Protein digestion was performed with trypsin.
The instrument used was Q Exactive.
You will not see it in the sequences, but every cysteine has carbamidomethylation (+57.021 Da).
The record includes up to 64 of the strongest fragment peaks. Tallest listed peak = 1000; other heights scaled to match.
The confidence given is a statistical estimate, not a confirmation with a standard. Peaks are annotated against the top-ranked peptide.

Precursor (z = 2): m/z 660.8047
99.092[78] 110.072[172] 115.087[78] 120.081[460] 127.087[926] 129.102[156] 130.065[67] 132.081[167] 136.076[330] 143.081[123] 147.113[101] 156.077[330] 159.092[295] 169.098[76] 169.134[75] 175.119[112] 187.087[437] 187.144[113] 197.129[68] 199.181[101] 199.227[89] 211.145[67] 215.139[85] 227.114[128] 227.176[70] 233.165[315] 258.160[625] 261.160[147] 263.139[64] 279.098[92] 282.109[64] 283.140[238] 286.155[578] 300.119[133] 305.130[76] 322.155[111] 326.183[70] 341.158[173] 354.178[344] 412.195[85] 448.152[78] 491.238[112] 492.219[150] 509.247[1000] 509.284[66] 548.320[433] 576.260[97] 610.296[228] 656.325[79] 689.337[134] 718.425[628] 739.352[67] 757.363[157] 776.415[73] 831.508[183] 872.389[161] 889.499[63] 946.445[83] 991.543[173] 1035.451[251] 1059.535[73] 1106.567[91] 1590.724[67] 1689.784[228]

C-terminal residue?
The residue is histidine (H).

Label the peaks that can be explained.
immonium H = 110.07, immonium F = 120.08, immonium Y = 136.08, y1 = 156.08, immonium W = 159.09, internal PA = 169.10, y2 = 227.11, a2 = 258.16, internal YD = 279.10, internal PAN = 283.14, b2 = 286.16, y3 = 341.16, internal PANA = 354.18, y4 = 412.20, y5-NH3 = 492.22, y5 = 509.25, y6 = 610.30, y7-H2O = 739.35, y7 = 757.36, y8 = 872.39, y9 = 1035.45

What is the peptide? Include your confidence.
VWYDFTPANAH (99%)

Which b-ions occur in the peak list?
b2.

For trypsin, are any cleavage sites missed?
The peptide contains none.

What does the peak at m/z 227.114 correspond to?
The peak at m/z 227.114 comes from y2, that is, the last 2 residues (AH), charge 1+.